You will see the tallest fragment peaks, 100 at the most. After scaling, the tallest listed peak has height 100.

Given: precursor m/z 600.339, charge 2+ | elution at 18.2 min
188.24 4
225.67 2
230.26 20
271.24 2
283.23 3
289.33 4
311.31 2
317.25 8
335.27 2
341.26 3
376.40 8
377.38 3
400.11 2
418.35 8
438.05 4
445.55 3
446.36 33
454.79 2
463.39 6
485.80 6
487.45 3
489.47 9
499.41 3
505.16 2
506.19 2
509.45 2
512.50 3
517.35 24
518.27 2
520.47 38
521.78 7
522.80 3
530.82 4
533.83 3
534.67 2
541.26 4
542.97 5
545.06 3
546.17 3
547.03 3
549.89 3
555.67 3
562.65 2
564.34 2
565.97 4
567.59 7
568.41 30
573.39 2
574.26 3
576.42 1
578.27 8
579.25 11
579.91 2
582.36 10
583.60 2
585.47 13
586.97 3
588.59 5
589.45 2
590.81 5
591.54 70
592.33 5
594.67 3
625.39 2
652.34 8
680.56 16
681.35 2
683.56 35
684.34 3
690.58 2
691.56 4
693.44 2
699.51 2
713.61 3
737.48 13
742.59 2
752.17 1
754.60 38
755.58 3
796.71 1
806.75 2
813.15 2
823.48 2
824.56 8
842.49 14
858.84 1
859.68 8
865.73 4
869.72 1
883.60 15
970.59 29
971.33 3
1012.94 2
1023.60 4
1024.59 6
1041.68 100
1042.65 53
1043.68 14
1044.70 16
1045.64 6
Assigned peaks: 376.40 y1 +K[+229.1629]; 463.39 y2 +S; 520.47 y3 +G; 683.56 y4 +Y; 754.60 y5 +A; 883.60 y6 +E; 317.25 b1 +[+229.1629]-S; 446.36 b2 +E; 517.35 b3 +A; 680.56 b4 +Y; 737.48 b5 +G; 824.56 b6 +S; 499.41 b3-H2O; 289.33 a1; 418.35 a2; 489.47 a3; 591.54 parent-H2O 2+; 377.38 y1 isotope; 518.27 b3 isotope; 755.58 y5 isotope
Best hit: [+229.1629]-SEAYGSK[+229.1629] [firm]
Monoisotopic mass: 1198.6599 Da | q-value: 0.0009 | Protein: Methionine-R-sulfoxide reductase B2, mitochondrial (Msrb2, Q78J03) | Position in protein: 107-113 | Taxon: Mus musculus | Measured neutral mass: 1198.663 Da

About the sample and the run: Organism: Mus musculus. Sample details: strain: Diversity Outbred; material: heart; mixed in run: 10 mice of ages 6, 12 and 18 months, both sexes. Proteolysis was carried out with trypsin. The instrument was Orbitrap Fusion, and the fragmentation method was CID. Fragments were measured at unit resolution, so match them within 0.5 m/z.